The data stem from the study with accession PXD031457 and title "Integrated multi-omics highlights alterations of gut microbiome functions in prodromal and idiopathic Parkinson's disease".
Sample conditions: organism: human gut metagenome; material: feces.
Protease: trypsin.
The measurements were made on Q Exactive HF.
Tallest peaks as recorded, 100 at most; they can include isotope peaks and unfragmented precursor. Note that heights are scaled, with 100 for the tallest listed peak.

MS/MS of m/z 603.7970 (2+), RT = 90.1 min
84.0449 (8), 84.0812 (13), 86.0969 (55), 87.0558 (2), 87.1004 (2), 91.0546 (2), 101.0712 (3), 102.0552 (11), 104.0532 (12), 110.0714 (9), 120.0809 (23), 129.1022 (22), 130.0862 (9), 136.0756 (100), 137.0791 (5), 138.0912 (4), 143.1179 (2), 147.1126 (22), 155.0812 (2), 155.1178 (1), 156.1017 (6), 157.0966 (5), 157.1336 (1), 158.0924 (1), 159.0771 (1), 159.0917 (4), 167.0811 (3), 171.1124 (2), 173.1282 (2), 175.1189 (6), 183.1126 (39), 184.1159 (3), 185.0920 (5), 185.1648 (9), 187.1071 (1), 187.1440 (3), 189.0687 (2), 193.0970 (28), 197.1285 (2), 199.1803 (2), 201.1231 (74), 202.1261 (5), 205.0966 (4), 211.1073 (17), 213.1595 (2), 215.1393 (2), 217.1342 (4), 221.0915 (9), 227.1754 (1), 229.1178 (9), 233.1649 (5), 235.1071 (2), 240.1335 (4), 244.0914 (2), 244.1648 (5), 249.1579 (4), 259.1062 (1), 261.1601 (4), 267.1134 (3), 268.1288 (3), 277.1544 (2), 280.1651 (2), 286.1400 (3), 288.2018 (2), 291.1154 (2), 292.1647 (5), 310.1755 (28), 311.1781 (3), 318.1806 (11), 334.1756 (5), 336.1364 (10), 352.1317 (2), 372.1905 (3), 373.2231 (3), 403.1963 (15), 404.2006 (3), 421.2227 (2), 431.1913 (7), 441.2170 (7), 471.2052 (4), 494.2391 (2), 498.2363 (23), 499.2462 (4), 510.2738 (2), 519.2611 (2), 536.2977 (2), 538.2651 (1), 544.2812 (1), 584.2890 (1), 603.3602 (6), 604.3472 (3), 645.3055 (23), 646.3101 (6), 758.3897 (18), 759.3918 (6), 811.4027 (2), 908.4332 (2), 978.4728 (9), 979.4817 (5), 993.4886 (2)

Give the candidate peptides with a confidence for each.
1. EVGYLFGMYK (99%)

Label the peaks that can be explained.
E-H2O immonium = 84.0449; K-NH3 immonium = 84.0812; L/I immonium = 86.0969; L/I immonium iso1 = 87.1004; a1+ = 102.0552; M immonium = 104.0532; F immonium = 120.0809; y1-H2O+ = 129.1022; y1-NH3+ = 130.0862; Y immonium = 136.0756; Y immonium iso1 = 137.0791; y1+ = 147.1126; internal-VG = 157.0966; internal-GM = 189.0687; internal-GY-CO = 193.0970; a2+ = 201.1231; a2+ iso1 = 202.1261; internal-FG = 205.0966; b2-H2O+ = 211.1073; internal-GY = 221.0915; b2+ = 229.1178; internal-LF-CO = 233.1649; internal-YL-CO = 249.1579; internal-LF = 261.1601; b3-H2O+ = 268.1288; internal-YL = 277.1544; b3+ = 286.1400; y2-H2O+ = 292.1647; y2+ = 310.1755; y2+ iso1 = 311.1781; internal-LFG = 318.1806; internal-GYL = 334.1756; internal-FGM = 336.1364; internal-GMY = 352.1317; b4-H2O+ = 431.1913; y3+ = 441.2170; y4+ = 498.2363; b5-H2O+ = 544.2812; y5+ = 645.3055; y5+ iso1 = 646.3101; y6+ = 758.3897; y6+ iso1 = 759.3918; y8+ = 978.4728; y8+ iso1 = 979.4817